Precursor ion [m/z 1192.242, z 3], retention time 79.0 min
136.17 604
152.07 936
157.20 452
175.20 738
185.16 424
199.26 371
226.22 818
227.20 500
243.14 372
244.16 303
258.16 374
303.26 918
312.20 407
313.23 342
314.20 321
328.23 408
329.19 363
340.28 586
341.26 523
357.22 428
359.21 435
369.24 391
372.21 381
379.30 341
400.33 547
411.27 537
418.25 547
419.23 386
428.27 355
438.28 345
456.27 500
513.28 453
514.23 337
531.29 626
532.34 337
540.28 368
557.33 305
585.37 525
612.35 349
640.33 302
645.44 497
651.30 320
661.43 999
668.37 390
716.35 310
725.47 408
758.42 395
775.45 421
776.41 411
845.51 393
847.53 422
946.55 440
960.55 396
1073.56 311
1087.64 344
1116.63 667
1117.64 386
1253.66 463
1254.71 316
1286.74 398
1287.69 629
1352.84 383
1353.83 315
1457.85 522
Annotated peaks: 175.20 = y1 | 661.43 = y5 | 776.41 = y6 | 847.53 = y7 | 946.55 = y8 | 1116.63 = y10 | 1253.66 = y11 | 1352.84 = y23^2 | 185.16 = b2 | 400.33 = b5 | 531.29 = b6 | 758.42 = b9 | 1457.85 = b28^2 | 513.28 = b6-18 | 157.20 = a2 or y1-18 | 1117.64 = y10 iso1 | 1254.71 = y11 iso1
Interpretation: AIAGSMIGGIPETQEMLDFC[Carbamidomethyl]AEHGIVADIEMIR (fairly confident, 90%)
Mods: carbamidomethylation on C20
Molecular formula: C153H248N40O50S4
Source protein: Aldehyde reductase YahK (yahK, P75691)
Taxon: Escherichia coli
Stretches of unproven order: A1-I2, A3-S5, I7-G9, P11-E22, G24-I25, I29-I32

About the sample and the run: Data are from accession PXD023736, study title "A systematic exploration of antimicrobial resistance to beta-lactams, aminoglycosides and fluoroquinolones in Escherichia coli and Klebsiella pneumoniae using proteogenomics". The sample analysed here came from Escherichia coli. Experimental condition: material: cell pellet; medium: Mueller-Hinton II broth; time: overnight culture. Proteolysis was carried out with trypsin. The instrument was Orbitrap Fusion Lumos, and the fragmentation method was HCD. Expect fragment mass errors of up to 0.5 m/z.